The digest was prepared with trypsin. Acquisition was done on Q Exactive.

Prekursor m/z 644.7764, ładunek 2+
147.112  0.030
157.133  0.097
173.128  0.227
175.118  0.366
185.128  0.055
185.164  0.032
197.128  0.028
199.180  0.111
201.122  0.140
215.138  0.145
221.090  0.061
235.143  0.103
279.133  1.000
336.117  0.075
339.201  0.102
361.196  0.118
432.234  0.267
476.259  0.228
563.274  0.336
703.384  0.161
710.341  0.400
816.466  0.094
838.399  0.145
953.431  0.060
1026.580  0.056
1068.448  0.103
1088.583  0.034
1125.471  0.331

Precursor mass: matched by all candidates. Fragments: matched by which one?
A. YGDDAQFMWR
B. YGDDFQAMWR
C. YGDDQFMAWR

C, peptide YGDDQFMAWR.

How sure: firm, 99%
Peak identities: 175.12: y1 | 221.09: b2 | 336.12: b3 | 361.20: y2 | 432.23: y3 | 563.27: y4 | 710.34: y5 | 838.40: y6 | 953.43: y7 | 1068.45: y8 | 1125.47: y9